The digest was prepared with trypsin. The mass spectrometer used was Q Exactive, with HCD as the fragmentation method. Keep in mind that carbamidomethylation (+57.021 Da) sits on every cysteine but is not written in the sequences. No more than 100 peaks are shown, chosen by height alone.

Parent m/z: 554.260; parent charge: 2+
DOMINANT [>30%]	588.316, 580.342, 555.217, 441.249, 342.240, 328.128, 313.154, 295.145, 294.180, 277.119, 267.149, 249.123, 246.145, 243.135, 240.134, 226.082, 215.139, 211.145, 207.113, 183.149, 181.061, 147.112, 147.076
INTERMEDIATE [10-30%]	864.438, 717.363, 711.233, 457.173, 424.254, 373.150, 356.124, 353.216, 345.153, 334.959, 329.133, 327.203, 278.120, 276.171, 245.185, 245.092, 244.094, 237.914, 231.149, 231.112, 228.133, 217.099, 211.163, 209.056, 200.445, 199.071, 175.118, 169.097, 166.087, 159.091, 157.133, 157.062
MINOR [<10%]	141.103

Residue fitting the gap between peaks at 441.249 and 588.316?
Spacing 147.067 -> phenylalanine (F), residue mass 147.068.

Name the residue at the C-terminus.
K (lysine).

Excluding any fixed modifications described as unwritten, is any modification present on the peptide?
No, there is none to report.

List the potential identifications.
  ENFEFFFK [99%]

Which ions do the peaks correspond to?
mz,ion
147.112,y1
226.082,b2-H2O
244.094,b2
276.171,y2-H2O
294.180,y2
373.150,b3-H2O
441.249,y3
588.316,y4
717.363,y5

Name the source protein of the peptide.
Fatty acid synthase subunit beta (MMYC01_208574, A0A175W241), residues 1031 to 1038.

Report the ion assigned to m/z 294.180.
Identity of m/z 294.180: y2 - the last 2 residues (FK), charge 1+.

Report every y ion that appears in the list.
y1, y2, y3, y4 and y5.